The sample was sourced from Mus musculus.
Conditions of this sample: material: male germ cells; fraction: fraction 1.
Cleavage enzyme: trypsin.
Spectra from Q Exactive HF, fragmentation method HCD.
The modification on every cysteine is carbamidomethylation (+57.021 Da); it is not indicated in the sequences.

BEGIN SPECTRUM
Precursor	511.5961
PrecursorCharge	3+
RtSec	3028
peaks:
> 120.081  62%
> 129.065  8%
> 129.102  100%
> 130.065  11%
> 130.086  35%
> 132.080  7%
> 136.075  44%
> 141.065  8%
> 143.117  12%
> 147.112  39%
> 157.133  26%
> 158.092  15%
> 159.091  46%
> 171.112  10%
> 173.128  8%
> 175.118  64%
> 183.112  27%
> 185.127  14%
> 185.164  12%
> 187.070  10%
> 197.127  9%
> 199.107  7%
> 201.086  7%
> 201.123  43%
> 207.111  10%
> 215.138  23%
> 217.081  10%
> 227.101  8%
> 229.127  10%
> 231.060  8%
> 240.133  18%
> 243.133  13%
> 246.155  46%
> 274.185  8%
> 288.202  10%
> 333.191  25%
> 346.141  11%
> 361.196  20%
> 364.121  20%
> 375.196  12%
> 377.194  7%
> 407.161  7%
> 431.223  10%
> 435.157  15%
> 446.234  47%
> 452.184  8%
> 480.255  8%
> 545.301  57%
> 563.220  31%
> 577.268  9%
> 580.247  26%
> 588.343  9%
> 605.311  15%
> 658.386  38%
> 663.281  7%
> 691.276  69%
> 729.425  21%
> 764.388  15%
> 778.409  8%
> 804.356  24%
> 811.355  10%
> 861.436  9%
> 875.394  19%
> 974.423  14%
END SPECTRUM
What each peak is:
y1 +R: 175.118
y2 +A: 246.155
y3 +E: 375.196
y4 +A: 446.234
y5 +V: 545.301
y6 +I: 658.386
y7 +A: 729.425
b3 +(-17.03)-QDH: 364.121
b4 +A: 435.157
b5 +Q: 563.220
b6 +Q: 691.276
b6 2+: 346.141
b7 +L: 804.356
b8 +A: 875.394
y1-NH3: 158.092
y2-NH3: 229.127
a6: 663.281
int DHAQ: 452.184
Proposed peptide: (-17.03)-QDHAQQLAIVAEAR - high
Modified residues: cyclisation to pyroglutamate on the N-terminus
Precursor error: -5.1 ppm
Explained intensity: 38%
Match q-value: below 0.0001
Protein match: Nuclear mitotic apparatus protein 1 (Numa1, E9Q7G0)